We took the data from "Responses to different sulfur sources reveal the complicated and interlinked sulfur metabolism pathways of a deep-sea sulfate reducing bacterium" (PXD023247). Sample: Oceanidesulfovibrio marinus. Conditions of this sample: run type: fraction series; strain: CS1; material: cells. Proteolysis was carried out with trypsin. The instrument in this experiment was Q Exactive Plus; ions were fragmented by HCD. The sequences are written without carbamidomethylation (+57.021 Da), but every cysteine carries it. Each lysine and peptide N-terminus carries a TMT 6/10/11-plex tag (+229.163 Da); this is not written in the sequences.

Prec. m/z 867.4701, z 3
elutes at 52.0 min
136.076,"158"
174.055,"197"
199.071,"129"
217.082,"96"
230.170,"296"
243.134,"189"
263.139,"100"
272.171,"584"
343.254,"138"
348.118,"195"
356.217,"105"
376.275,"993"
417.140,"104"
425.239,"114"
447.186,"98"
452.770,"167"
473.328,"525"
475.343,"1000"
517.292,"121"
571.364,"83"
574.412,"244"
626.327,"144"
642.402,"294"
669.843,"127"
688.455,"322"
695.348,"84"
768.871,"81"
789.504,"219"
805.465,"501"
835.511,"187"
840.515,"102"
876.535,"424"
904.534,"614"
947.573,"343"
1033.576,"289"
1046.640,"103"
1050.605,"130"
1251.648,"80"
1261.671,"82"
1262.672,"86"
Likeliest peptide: VELAYVEW(diox)SSEVASTNVVK, 0.90
Modified residues: dioxidation on W8 | Precursor error: +3.8 ppm | Explained intensity: 69% | Bonds covered: 14 of 18 | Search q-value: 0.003 | Protein: Glycine betaine ABC transporter substrate-binding protein (DQK91_03140, A0A6P1ZJF1) | Location: 29-47 | Taxon: Oceanidesulfovibrio marinus | Order taken from the database: V1-L3, S9-E11
Annotation:
136.076,"158" "immonium Y"
174.055,"197" "unknown"
199.071,"129" "int. SE-H2O"
217.082,"96" "int. SE"
230.170,"296" "tag ion"
243.134,"189" "int. EL"
263.139,"100" "int. YV"
272.171,"584" "unknown"
343.254,"138" "unknown"
348.118,"195" "int. EW(diox)"
356.217,"105" "unknown"
376.275,"993" "y1"
417.140,"104" "unknown"
425.239,"114" "unknown"
447.186,"98" "int. VEW(diox)"
452.770,"167" "unknown"
473.328,"525" "unknown"
475.343,"1000" "y2"
517.292,"121" "unknown"
571.364,"83" "b3"
574.412,"244" "y3"
626.327,"144" "unknown"
642.402,"294" "b4"
669.843,"127" "unknown"
688.455,"322" "y4"
695.348,"84" "unknown"
768.871,"81" "unknown"
789.504,"219" "y5"
805.465,"501" "b5"
835.511,"187" "unknown"
840.515,"102" "unknown"
876.535,"424" "y6"
904.534,"614" "b6"
947.573,"343" "y7"
1033.576,"289" "b7"
1046.640,"103" "y8"
1050.605,"130" "unknown"
1251.648,"80" "b8"
1261.671,"82" "unknown"
1262.672,"86" "unknown"